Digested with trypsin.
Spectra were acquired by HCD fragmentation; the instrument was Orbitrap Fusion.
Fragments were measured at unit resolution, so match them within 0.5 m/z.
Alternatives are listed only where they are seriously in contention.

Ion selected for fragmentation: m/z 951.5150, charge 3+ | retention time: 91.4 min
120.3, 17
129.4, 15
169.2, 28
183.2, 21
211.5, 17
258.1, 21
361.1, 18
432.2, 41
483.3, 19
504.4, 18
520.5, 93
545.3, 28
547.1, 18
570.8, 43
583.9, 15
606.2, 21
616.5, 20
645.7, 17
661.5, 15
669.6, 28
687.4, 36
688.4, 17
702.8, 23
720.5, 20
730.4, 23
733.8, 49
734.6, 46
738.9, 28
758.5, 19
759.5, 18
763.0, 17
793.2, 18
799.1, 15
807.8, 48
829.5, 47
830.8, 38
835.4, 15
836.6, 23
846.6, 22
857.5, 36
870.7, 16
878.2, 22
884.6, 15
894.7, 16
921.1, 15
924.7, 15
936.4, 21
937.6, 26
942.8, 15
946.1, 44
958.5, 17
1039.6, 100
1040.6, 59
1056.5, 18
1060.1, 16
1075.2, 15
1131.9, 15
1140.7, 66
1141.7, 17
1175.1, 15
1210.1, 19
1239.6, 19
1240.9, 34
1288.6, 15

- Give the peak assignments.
  361.1,y3
432.2,y4
545.3,y5
616.5,y6
687.4,y7
829.5,y9
1039.6,y11
520.5,y11^2+
1140.7,y12
570.8,y12^2+
1239.6,y13
669.6,b13^2+
733.8,b14^2+
807.8,b15^2+
758.5,y8 or y15^2+
688.4,y7 isotope
1040.6,y11 isotope
1141.7,y12 isotope

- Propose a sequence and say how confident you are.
  GAQVRPLLTDSAQEFVTPLAAAALAGER
Assignment confidence: 0.99

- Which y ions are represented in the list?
  y3, y4, y5, y6, y7, y9, y11, y12 and y13.

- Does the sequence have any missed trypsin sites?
  None were missed.

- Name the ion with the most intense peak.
  You are looking at y11 at m/z 1039.6, which corresponds to the last 11 residues (PLAAAALAGER), charge 1+.

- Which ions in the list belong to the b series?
  b13, b14 and b15.